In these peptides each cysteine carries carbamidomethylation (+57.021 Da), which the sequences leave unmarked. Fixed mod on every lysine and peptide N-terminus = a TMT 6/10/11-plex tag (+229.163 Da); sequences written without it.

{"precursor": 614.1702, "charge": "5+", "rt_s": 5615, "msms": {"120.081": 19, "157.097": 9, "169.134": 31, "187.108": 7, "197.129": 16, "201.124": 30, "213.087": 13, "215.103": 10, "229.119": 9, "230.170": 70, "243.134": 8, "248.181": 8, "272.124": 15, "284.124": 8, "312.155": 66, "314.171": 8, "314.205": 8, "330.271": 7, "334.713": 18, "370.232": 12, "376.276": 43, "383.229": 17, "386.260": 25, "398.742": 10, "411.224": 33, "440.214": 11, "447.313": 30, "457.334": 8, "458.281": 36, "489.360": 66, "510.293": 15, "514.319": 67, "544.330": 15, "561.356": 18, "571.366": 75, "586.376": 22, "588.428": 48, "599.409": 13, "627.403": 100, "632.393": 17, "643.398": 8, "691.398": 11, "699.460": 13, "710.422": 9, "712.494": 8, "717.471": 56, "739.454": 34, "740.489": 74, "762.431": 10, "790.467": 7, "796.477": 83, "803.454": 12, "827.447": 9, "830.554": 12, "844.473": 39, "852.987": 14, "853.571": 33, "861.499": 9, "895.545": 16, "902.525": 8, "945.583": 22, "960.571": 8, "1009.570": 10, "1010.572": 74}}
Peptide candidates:
  GVQLLLPVDVVVADKFAPDANAK | 99%
Mods: only the fixed ones
Molecular formula: C133[13C]12H239N30[15N]3O38
Calculated mass: 3065.8097 Da
Precursor error: +1.6 ppm
Share of listed intensity explained: 48%
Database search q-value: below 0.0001
What each peak is: 120.081 imm. F | 230.170 cleaved tag | 284.124 int(APD) | 312.155 int(PVD) | 314.171 int(VDV) | 376.276 y1 | 386.260 b2 | 411.224 int(PVDV) | 447.313 y2 | 510.293 int(PVDVV) | 514.319 b3 | 544.330 y3-NH3 | 561.356 y3 | 599.409 a4 | 627.403 b4 | 632.393 y4 | 643.398 int(VADK) | 691.398 int(ADKF) | 710.422 y9^2 | 712.494 a5 | 740.489 b5 | 803.454 y11^2 | 827.447 y6-NH3 | 844.473 y6 | 852.987 y12^2 | 853.571 b6 | 902.525 y13^2 | 1009.570 y15^2
Probable second peptide in the scan: LDLPAGVDIEVKL [z=3] - 458.281 b2 | 489.360 y2 | 571.366 b3 | 588.428 y3 | 717.471 y4 | 739.454 b5 | 796.477 b6 | 830.554 y5 | 895.545 b7 | 945.583 y6 | 1010.572 b8

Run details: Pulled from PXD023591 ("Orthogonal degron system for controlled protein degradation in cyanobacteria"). Sample species: Synechococcus elongatus PCC 7942 = FACHB-805. Recorded for this sample: strain: PCC 7942; method: TMT labelling, nanoLC-MS/MS Q Exactive HF-X, HCD DDA; mixed conditions: uninduced, 2 h induced, 4 h induced degron system (3 replicates each). Enzyme: trypsin.